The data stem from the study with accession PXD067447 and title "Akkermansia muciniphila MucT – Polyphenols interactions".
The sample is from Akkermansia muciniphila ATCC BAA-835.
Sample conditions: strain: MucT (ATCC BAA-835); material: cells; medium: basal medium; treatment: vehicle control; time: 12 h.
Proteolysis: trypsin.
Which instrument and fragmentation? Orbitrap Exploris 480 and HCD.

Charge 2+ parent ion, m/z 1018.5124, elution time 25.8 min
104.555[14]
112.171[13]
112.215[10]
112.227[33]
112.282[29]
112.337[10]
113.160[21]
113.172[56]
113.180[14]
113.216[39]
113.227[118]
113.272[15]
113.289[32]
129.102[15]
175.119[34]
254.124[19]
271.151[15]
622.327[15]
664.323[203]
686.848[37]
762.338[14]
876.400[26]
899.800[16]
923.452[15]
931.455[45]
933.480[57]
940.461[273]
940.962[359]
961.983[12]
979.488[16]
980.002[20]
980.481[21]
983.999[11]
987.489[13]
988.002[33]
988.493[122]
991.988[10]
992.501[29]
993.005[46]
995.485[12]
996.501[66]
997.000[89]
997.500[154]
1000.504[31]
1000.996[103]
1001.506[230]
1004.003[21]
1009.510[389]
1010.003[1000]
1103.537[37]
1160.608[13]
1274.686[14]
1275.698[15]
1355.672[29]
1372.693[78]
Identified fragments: 175.119 = y1 +R; 664.323 = y5; 876.400 = y7 +PD; 1103.537 = y9 +AR; 271.151 = b2 +NR; 933.480 = b8; 1160.608 = b10 +AR; 1372.693 = b12 +PD; 686.848 = b12++; 931.455 = b16++; 254.124 = b2-NH3; 987.489 = b9-NH3; 1355.672 = b12-NH3; 1009.510 = prec-H2O++; 1010.003 = prec-NH3++
Match: NRIYGTVEARPDWCISR [good]
Mods: none; Formula: C88H138N28O26S; Theoretical neutral mass: 2035.0058 Da; Error: +2.2 ppm; Explained intensity: 48%; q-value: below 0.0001; Protein: Isoleucine--tRNA ligase (ileS, B2UM84); Location: 445-461; Protein's organism: Akkermansia muciniphila; Precursor neutral mass: 2035.010 Da